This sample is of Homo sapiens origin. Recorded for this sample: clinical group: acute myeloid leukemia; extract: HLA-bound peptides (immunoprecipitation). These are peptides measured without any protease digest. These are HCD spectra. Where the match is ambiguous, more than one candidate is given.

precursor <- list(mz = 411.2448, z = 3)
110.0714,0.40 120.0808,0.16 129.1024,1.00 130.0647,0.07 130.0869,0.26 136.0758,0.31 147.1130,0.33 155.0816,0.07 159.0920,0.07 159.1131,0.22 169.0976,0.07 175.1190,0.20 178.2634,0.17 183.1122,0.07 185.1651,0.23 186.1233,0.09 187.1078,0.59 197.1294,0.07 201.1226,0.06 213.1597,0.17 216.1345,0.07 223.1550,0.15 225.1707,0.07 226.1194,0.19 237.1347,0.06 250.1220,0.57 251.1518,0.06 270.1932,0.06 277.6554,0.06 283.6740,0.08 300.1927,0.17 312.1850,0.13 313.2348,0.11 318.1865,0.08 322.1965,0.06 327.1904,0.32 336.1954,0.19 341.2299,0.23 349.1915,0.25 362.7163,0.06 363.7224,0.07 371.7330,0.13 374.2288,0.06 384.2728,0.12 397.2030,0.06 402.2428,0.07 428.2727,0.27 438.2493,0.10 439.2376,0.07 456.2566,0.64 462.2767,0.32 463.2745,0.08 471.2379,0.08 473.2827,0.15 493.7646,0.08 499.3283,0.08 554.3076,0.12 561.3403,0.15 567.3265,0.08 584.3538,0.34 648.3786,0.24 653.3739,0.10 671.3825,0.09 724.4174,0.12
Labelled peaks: {"y(1) +K": 147.1130, "y(2) +C": 250.1220, "y(3) +V": 349.1915, "y(4) +L": 462.2767, "y(5) +V": 561.3403, "y(6) +S": 648.3786, "b(2) +RL": 270.1932, "b(3) +A": 341.2299, "b(4) +D": 456.2566, "b(5) +K": 584.3538, "b(6) +S": 671.3825, "b(6)²⁺": 336.1954, "y(1)-H2O": 129.1024, "y(1)-NH3": 130.0869, "b(4)-H2O": 438.2493, "b(5)-NH3": 567.3265, "b(5)-H2O²⁺": 283.6740, "b(6)-H2O": 653.3739, "b(6)-H2O²⁺": 327.1904, "a(3)": 313.2348, "SV-CO internal": 159.1131, "SV-H2O internal": 169.0976, "VL-CO internal": 185.1651, "SV internal": 187.1078, "VL internal": 213.1597, "KS internal": 216.1345, "SVL internal": 300.1927}
Peptide: RLADKSVLVCK [near certain, 99%]
PTMs: none | Calculated mass: 1230.7118 Da | Mass error: +0.6 ppm | Intensity explained: 62% | Cleavages seen: 9 of 10 | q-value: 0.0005 | From protein: Condensin complex subunit 1 (NCAPD2, Q15021) | Taxon: Homo sapiens | Neutral mass: 1230.713 Da | Order not shown by the fragments: R1-L2